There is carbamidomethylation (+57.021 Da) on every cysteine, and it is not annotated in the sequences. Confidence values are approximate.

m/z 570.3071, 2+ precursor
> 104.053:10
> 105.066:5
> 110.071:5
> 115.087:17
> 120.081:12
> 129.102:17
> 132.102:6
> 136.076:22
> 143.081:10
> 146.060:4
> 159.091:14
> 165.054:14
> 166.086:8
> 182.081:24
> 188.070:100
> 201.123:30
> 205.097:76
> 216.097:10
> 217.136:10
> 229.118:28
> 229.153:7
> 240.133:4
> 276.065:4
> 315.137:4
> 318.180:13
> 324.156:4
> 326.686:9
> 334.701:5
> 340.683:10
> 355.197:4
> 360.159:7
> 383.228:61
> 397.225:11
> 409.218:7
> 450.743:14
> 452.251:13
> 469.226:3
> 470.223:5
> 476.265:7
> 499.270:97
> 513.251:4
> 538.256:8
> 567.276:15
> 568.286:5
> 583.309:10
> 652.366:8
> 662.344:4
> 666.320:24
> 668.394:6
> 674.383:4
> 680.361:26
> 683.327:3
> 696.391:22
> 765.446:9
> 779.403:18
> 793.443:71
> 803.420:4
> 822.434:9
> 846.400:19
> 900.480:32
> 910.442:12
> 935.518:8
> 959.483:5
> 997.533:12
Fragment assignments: 205.097 (y1), 318.180 (y2), 674.383 (y5), 803.420 (y6), 900.480 (y7), 450.743 (y7++), 997.533 (y8), 499.270 (y8++), 143.081 (b2), 240.133 (b3), 822.434 (b8), 935.518 (b9), 115.087 (a2), 324.156 (internal-PPE), 355.197 (internal-PEK), 452.251 (internal-PPEK), 470.223 (internal-PEKD), 567.276 (internal-PPEKD), 583.309 (internal-PEKDI), 680.361 (internal-PPEKDI), 696.391 (internal-PEKDIL), 159.091 (imm(W))
Best hit: AAPPEKDILW
Match confidence: near certain, 99%
Modified residues: none; Formula: C54H82N12O15; Calculated monoisotopic mass: 1138.6023 Da; Precursor error: -2.3 ppm; Explained intensity: 39%; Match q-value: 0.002; Measured neutral mass: 1138.600 Da; Stretches of unproven order: K6-I8

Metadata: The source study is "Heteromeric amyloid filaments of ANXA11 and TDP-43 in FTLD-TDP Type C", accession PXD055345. The specimen is from Homo sapiens. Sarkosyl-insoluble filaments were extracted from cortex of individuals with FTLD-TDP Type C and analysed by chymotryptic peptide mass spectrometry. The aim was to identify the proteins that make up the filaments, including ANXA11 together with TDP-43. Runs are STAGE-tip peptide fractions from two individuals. Sarkosyl-insoluble filaments, HFIP disassembly, urea, reduction/alkylation, chymotrypsin digestion, STAGE-tip fractionation (5-60% MeCN), nanoLC C18, Q Exactive Plus, DDA top15. Sample details: material: prefrontal cortex, sarkosyl-insoluble filament extract; clinical group: FTLD-TDP type C; extract: sarkosyl-insoluble, chymotrypsin digest; fraction: 2. For digestion, chymotrypsin was used. Instrument = Q Exactive Plus; fragmentation = HCD.